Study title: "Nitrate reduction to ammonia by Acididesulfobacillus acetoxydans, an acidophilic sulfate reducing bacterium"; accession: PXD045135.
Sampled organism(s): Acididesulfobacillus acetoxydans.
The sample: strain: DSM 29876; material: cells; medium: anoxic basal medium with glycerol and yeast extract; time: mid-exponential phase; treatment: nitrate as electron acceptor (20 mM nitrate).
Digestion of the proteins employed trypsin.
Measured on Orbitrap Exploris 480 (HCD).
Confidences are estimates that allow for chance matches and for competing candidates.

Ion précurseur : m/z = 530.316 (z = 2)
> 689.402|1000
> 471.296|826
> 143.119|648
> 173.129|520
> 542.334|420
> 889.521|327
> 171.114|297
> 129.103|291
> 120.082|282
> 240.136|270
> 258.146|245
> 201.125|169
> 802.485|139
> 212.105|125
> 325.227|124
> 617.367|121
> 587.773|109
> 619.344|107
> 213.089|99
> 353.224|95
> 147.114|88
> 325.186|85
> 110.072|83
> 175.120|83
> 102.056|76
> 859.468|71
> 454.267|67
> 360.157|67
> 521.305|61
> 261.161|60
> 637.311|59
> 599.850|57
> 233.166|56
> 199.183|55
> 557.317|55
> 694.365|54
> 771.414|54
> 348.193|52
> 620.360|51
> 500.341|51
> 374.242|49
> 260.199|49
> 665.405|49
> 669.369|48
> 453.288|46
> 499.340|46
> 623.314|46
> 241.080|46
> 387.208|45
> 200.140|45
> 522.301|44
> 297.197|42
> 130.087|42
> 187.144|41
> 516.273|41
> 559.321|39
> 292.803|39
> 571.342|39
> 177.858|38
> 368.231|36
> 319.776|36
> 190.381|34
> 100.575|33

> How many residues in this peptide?
It contains 10 residues.

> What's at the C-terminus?
It is lysine (K).

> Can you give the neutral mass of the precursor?
The m/z less the proton mass (1.00728), all multiplied by 2, is 1058.617 Da.

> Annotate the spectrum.
y1+ at 147.114, y2+ at 260.199, y3+ at 374.242, y4+ at 471.296, y5+ at 542.334, y6+ at 689.402, y7+ at 802.485, y8+ at 889.521, b2+ at 171.114, b3+ at 258.146, y1-H2O+ at 129.103, y1-NH3+ at 130.087, y4-H2O+ at 453.288, y4-NH3+ at 454.267, b3-H2O+ at 240.136, b4-H2O+ at 353.224, a2+ at 143.119, internal LS-CO at 173.129, internal LS at 201.125, internal PN at 212.105, internal IF-CO at 233.166, internal IF at 261.161, internal SIF at 348.193, imm. F at 120.082

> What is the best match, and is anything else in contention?
GLSIFAPNLK, 99%

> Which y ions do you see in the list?
y1, y2, y3, y4, y5, y6, y7 and y8.

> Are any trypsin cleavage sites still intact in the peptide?
Zero.

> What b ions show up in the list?
b2 and b3.